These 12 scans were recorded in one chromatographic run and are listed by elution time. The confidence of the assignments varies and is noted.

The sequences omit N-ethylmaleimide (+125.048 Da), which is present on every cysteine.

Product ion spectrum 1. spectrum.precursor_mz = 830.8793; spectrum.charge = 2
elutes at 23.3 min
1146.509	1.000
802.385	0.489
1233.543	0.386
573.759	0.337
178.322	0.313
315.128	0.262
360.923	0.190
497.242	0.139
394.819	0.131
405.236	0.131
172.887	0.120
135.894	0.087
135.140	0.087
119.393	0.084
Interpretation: ENALSPNGTSGGDAGSAR
Reliability: toss-up
Close rivals: none in contention
Identified fragments: 315.128: b3; 497.242: b5-H2O; 573.759: y13++; 1146.509: y13; 1233.543: y14

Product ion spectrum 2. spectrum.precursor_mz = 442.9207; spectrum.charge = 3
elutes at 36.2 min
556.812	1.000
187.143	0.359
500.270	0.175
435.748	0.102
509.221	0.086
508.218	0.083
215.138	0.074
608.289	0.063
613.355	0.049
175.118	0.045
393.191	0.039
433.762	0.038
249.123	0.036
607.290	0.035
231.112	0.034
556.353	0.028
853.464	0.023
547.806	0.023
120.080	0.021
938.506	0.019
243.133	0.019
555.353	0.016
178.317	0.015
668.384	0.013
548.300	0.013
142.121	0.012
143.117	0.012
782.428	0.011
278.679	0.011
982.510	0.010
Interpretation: TILEANSRPGLR
Reliability: very likely
Close rivals: none in contention
PTMs: none | Molecular formula: C56H99N19O18 | Backbone bonds with an ion: 5 of 11
Identified fragments: 175.118: y1; 187.143: a2; 215.138: b2; 243.133: internal-LE; 435.748: y8++; 500.270: y9++; 547.806: y10-H2O++; 548.300: y10-NH3++; 556.812: y10++; 613.355: y11++; 668.384: y6-NH3; 782.428: y7-NH3; 853.464: y8-NH3; 982.510: y9-NH3

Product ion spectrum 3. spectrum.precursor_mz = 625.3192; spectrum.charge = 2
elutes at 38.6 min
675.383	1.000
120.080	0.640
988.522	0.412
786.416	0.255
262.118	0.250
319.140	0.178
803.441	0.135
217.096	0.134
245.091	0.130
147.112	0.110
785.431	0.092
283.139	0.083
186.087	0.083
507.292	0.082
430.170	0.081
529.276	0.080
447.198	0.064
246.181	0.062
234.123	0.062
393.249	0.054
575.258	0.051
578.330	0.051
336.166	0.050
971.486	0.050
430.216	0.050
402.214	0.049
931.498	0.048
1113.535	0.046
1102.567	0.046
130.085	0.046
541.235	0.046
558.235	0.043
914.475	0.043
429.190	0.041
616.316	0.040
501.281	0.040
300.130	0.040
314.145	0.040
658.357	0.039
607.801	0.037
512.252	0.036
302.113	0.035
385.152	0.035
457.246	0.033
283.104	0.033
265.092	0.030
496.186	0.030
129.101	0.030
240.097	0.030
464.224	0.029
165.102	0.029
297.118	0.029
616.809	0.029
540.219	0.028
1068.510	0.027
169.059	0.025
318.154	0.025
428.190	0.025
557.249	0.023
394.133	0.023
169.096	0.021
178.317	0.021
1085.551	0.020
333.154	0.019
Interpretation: FNGQQPANFVK
Reliability: near certain
Close rivals: none in contention
PTMs: none | Molecular formula: C57H84N16O16 | Backbone bonds with an ion: 10 of 10 | Source protein: BY PROTMAP: gi|472585843|gb|EMS23385.1| stress responsive alpha beta barrel domain protein [Rhodosporidium toruloides NP11] gi|647395763|emb|CDR37443.1| RHTO0S02e14950g1_1 [Rhodosporidium toruloides] (FGENESH: predicted gene_5.48, A0A0K3CDH5)
Identified fragments: 120.080: imm F; 129.101: y1-H2O; 130.085: y1-NH3; 147.112: y1; 169.096: internal-PA; 186.087: internal-GQ; 234.123: a2; 245.091: b2-NH3; 246.181: y2; 262.118: b2; 283.139: internal-PAN; 300.130: internal-NGQ; 302.113: b3-NH3; 314.145: internal-GQQ; 319.140: b3; 333.154: internal-ANF; 393.249: y3; 428.190: internal-NGQQ; 429.190: b4-H2O; 430.170: b4-NH3; 447.198: b4; 507.292: y4; 529.276: internal-PANFV; 557.249: b5-H2O; 558.235: b5-NH3; 575.258: b5; 578.330: y5; 616.316: precursor-H2O++; 616.809: precursor-NH3++; 658.357: y6-NH3; 675.383: y6; 786.416: y7-NH3; 803.441: y7; 914.475: y8-NH3; 931.498: y8; 971.486: y9-NH3; 988.522: y9; 1102.567: y10

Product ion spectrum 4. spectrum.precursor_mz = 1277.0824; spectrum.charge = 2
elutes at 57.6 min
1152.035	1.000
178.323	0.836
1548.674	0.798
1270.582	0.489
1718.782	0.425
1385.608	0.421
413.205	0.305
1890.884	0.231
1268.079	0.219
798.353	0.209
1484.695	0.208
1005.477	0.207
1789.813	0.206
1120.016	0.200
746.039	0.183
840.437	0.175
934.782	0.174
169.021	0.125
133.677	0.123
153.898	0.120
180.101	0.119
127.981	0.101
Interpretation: YSPSVETAGIYDSSANLNQM(ox)AYR
Reliability: very likely
Close rivals: none in contention
PTMs: oxidation on M20 | Molecular formula: C109H165N29O40S | Backbone bonds with an ion: 8 of 22 | Source protein: glucan 1,3-beta-glucosidase (FGENESH: predicted gene_4.41, A0A0K3C9I2)
Identified fragments: 413.205: internal-PSVE; 798.353: y6; 1005.477: b10; 1152.035: y21++; 1268.079: precursor-H2O++; 1270.582: y11; 1385.608: y12; 1548.674: y13; 1718.782: y15; 1789.813: y16; 1890.884: y17

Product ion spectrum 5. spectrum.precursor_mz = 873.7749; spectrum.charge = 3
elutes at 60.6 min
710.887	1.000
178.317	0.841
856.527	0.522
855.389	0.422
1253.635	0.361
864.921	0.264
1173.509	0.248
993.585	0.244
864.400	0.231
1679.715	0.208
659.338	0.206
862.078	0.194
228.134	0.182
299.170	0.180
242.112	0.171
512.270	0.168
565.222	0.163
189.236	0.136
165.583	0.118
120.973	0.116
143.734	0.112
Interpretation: LNAANEAEAQQLIAQNSELVGHGNK
Reliability: toss-up
Close rivals: none in contention
Identified fragments: 228.134: b2; 299.170: b3; 1253.635: b12

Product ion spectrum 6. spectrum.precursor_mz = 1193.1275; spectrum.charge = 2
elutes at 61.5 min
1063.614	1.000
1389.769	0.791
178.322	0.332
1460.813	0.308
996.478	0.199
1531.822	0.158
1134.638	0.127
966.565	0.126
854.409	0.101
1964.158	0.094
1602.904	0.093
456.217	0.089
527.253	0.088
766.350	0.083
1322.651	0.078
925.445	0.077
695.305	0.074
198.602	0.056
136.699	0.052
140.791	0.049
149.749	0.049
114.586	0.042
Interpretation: AQQQANAAAAAPSAAPPPNIDAIVK
Reliability: very likely
Close rivals: none in contention
PTMs: none | Molecular formula: C103H169N31O34 | Backbone bonds with an ion: 9 of 24
Identified fragments: 456.217: b4; 527.253: b5; 695.305: b7-NH3; 766.350: b8-NH3; 854.409: b9; 925.445: b10; 966.565: y9; 996.478: b11; 1063.614: y10; 1134.638: y11; 1322.651: b15; 1389.769: y14; 1460.813: y15; 1531.822: y16; 1602.904: y17

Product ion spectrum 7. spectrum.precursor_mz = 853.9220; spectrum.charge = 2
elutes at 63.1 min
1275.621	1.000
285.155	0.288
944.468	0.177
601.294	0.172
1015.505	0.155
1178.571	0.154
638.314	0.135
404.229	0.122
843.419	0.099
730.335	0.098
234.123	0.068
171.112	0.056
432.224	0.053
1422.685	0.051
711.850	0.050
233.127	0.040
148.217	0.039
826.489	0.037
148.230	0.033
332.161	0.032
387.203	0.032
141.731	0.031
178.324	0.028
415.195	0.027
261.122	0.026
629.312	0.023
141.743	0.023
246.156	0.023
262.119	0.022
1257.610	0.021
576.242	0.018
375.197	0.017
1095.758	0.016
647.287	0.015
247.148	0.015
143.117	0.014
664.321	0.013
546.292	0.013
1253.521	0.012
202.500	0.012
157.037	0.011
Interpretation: VANFPYATIEPEEAR
Reliability: near certain
Close rivals: none in contention
PTMs: none | Molecular formula: C77H115N19O25 | Backbone bonds with an ion: 11 of 14
Identified fragments: 143.117: a2; 171.112: b2; 233.127: internal-PY-CO; 234.123: internal-NF-CO; 246.156: y2; 261.122: internal-PY; 262.119: internal-NF; 285.155: b3; 332.161: internal-PYA; 375.197: y3; 404.229: a4; 415.195: b4-NH3; 432.224: b4; 546.292: internal-PYATI; 601.294: y5; 629.312: y11-H2O++; 638.314: y11++; 711.850: y12++; 730.335: y6; 843.419: y7; 944.468: y8; 1015.505: y9; 1178.571: y10; 1257.610: y11-H2O; 1275.621: y11; 1422.685: y12

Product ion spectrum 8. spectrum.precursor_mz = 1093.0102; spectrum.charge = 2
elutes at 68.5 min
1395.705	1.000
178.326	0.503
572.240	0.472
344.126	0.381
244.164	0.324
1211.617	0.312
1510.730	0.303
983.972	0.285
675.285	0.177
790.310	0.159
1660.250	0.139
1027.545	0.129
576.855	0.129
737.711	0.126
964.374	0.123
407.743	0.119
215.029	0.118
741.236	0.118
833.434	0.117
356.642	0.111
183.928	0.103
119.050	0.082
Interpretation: MSPMDIDPSPSSPNSGIDIPK
Reliability: very likely
Close rivals: none in contention
PTMs: none | Molecular formula: C92H149N23O34S2 | Backbone bonds with an ion: 6 of 20 | Source protein: BY PROTMAP: gi|472587165|gb|EMS24664.1| zinc metalloprotease [Rhodosporidium toruloides NP11] gi|647394648|emb|CDR35881.1| RHTO0S01e09296g1_1 [Rhodosporidium toruloides] (FGENESH: predicted gene_2.470, A0A0K3CA83)
Identified fragments: 244.164: y2; 344.126: internal-PMD; 572.240: internal-PMDID; 675.285: b6; 790.310: b7; 983.972: y19++; 1027.545: y10; 1211.617: y12; 1395.705: y14; 1510.730: y15

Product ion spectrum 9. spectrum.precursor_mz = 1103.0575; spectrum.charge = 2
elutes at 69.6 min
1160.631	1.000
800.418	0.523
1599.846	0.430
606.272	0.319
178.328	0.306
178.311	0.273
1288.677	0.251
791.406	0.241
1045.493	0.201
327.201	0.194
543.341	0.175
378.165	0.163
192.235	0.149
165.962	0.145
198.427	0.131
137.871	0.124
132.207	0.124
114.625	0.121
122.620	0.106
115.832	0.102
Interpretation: FTELDPVDQPGFSGTATPVVK
Reliability: very likely
Close rivals: none in contention
PTMs: none | Molecular formula: C100H153N23O33 | Backbone bonds with an ion: 5 of 20 | Source protein: Proteophosphoglycan 5 (FGENESH: predicted gene_13.32, A0A0K3CT12)
Identified fragments: 378.165: b3; 543.341: y5; 606.272: b5; 791.406: y16-H2O++; 800.418: y16++; 1045.493: b9; 1160.631: y12; 1288.677: y13; 1599.846: y16

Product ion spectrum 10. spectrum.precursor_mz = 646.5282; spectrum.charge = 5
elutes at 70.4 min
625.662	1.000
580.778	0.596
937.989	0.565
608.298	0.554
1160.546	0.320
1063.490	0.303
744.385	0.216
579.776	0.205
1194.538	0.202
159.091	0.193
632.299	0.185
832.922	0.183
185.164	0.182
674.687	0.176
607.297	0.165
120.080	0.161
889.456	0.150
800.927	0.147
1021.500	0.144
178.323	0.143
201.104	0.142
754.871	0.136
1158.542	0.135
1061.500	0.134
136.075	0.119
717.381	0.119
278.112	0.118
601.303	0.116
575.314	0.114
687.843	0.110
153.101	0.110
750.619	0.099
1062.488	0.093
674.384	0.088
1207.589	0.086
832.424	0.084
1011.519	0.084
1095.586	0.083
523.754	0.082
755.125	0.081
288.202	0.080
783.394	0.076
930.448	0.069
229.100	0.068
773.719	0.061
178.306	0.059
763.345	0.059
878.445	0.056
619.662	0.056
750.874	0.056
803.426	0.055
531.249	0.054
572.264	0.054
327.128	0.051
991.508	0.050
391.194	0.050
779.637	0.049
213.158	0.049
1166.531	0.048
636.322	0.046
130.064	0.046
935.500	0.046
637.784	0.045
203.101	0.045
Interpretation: LVNNHTVDQWFPLVARPGEDHEVTGEIR
Reliability: very likely
Close rivals: none in contention
PTMs: none | Molecular formula: C143H218N42O44 | Backbone bonds with an ion: 11 of 27
Identified fragments: 120.080: imm F; 159.091: imm W; 185.164: a2; 213.158: b2; 288.202: y2; 575.314: y5; 625.662: y17+++; 674.384: y6; 674.687: y18+++; 783.394: y14++; 803.426: y7; 832.424: b14++; 832.922: y15++; 889.456: y16++; 937.989: y17++; 1011.519: y18++; 1021.500: b9; 1166.531: y10-H2O; 1207.589: b10

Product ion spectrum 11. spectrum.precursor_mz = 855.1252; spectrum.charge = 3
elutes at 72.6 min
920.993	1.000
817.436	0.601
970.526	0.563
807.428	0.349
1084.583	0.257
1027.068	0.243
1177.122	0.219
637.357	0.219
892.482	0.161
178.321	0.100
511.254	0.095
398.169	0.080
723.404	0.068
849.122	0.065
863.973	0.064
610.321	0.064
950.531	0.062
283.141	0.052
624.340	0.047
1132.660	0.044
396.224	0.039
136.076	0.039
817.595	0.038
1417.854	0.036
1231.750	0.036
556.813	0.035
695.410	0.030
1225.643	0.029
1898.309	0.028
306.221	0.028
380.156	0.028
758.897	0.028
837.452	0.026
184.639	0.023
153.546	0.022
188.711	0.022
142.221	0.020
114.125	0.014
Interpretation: LPGQDLVGGLPGADAYARPVISSGPR
Reliability: very likely
Close rivals: none in contention
PTMs: none | Molecular formula: C113H183N33O35 | Backbone bonds with an ion: 11 of 25
Identified fragments: 136.076: imm Y; 283.141: internal-PGQ; 396.224: b4; 398.169: internal-PGQD; 511.254: b5; 610.321: internal-PGQDLV; 624.340: b6; 637.357: y12++; 695.410: a7; 723.404: b7; 758.897: y15++; 807.428: y16++; 817.436: y25+++; 837.452: b9; 849.122: precursor-H2O+++; 863.973: y17++; 892.482: y18++; 920.993: y19++; 950.531: b10; 970.526: y20++; 1027.068: y21++; 1084.583: y22++; 1177.122: y24++; 1225.643: y25++

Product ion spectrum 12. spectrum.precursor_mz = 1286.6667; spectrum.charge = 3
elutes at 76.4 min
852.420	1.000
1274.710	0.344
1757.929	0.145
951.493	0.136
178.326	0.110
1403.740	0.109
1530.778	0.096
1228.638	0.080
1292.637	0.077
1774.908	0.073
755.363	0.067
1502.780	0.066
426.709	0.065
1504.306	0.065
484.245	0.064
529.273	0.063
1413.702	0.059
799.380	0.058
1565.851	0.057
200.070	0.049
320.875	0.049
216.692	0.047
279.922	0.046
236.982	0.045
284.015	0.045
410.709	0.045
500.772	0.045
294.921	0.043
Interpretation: EELPTSAAPEPVRAPSAAPSAAPSAVEPLLVPPEPAADR
Reliability: very likely
Close rivals: none in contention
PTMs: none | Molecular formula: C170H273N45O57 | Backbone bonds with an ion: 10 of 38 | Source protein: BY PROTMAP: gi|342319728|gb|EGU11675.1| Proteasome subunit alpha type [Rhodotorula glutinis ATCC 204091] (FGENESH: predicted gene_6.402, A0A0K3CCZ4)
Identified fragments: 426.709: y8++; 529.273: y5; 755.363: y7; 799.380: b8; 852.420: y8; 951.493: y9; 1274.710: y12; 1292.637: b27++; 1403.740: y13; 1565.851: y32++; 1757.929: y17; 1774.908: b18

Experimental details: The study covers Yarrowia lipolytica and Rhodotorula toruloides. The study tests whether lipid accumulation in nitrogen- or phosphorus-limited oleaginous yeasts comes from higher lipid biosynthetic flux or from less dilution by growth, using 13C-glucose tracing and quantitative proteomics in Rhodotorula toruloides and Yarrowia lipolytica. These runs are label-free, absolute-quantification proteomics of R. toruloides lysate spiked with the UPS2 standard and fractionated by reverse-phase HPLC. Sample conditions: strain: IFO0880; material: cells; method: label-free data-dependent acquisition, Orbitrap Fusion Lumos. Digested with trypsin. Precursors were fragmented using HCD.